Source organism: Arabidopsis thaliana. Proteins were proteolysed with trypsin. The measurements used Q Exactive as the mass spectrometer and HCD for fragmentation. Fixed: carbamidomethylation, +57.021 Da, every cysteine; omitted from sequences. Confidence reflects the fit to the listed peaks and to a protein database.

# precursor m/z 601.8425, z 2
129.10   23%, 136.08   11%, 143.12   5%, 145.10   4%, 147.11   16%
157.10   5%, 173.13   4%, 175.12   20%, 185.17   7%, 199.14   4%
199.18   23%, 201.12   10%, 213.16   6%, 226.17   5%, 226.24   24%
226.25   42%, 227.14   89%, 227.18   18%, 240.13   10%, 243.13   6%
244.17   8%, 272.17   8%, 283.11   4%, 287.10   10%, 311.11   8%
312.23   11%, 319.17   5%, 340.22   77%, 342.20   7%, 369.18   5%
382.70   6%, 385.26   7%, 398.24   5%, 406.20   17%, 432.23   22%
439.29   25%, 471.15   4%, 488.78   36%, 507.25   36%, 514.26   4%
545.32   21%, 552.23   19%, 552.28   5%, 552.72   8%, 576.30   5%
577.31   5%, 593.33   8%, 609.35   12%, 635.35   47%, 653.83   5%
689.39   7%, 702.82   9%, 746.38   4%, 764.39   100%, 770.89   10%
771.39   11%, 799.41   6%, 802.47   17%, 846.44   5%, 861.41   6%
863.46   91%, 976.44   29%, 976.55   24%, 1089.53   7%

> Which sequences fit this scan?
(+42.01)-ALLVEKTSSGR (confidence 99%)

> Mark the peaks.
175.12 (y1), 185.17 (int LV-CO), 199.14 (a2), 199.18 (int LL-CO), 213.16 (int LV), 227.14 (b2), 227.18 (int LL), 312.23 (a3), 319.17 (y3), 340.22 (b3), 342.20 (int LVE), 382.70 (y7++), 406.20 (y4), 432.23 (y8++), 439.29 (b4), 488.78 (y9++), 507.25 (y5), 545.32 (y10++), 593.33 (prec-NH3++), 635.35 (y6), 746.38 (y7-H2O), 764.39 (y7), 846.44 (y8-NH3), 863.46 (y8), 976.55 (y9)

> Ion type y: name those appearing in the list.
y1, y3, y4, y5, y6, y7, y8, y9 and y10.

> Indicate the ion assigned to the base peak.
Ion: y7. m/z: 764.39. Corresponds to the last 7 residues (EKTSSGR), charge 1+.

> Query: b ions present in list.
b2, b3 and b4.

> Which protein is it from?
Adenosylhomocysteinase 1 (SAHH1, O23255), residues 2 to 12; the same sequence is also encoded elsewhere (other genes: 3).